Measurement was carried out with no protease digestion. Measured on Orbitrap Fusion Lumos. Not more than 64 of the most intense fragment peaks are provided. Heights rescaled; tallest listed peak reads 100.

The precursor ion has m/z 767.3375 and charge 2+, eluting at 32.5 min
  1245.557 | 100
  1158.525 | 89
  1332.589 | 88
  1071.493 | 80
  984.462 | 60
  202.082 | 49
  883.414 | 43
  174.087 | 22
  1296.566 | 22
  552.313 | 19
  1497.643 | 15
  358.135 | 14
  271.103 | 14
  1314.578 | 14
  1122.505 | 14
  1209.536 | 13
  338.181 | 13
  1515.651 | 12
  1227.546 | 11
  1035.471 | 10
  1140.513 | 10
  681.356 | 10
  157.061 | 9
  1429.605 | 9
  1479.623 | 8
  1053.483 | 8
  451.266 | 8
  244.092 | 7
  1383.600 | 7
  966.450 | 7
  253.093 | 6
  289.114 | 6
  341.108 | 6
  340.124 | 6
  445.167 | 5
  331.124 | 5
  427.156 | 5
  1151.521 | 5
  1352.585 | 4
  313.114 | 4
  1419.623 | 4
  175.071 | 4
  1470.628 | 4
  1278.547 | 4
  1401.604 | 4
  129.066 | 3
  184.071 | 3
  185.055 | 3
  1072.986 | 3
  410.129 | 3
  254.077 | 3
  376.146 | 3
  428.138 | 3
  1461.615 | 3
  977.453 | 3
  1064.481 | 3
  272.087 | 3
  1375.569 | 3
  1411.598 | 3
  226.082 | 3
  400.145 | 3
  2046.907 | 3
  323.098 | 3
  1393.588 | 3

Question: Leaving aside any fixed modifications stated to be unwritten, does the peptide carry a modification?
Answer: No, nothing to report.

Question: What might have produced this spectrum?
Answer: NSSSSSTDSETLRY
Conf.: firm
Alternative assignments: -

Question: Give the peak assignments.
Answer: [(338.181, "y2"), (451.266, "y3"), (552.313, "y4"), (681.356, "y5"), (883.414, "y7"), (984.462, "y8"), (1071.493, "y9"), (1158.525, "y10"), (1245.557, "y11"), (1332.589, "y12"), (1419.623, "y13"), (202.082, "b2"), (289.114, "b3"), (376.146, "b4"), (1352.585, "b13"), (966.450, "y8-H2O"), (1053.483, "y9-H2O"), (1140.513, "y10-H2O"), (1227.546, "y11-H2O"), (1314.578, "y12-H2O"), (1401.604, "y13-H2O"), (184.071, "b2-H2O"), (185.055, "b2-NH3"), (271.103, "b3-H2O"), (272.087, "b3-NH3"), (358.135, "b4-H2O"), (445.167, "b5-H2O"), (174.087, "a2"), (157.061, "int SS-H2O"), (175.071, "int SS")]

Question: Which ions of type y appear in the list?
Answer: y2, y3, y4, y5, y7, y8, y9, y10, y11, y12 and y13.

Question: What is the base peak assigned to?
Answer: That peak, m/z 1245.557, is y11: the last 11 residues (SSSTDSETLRY), charge 1+.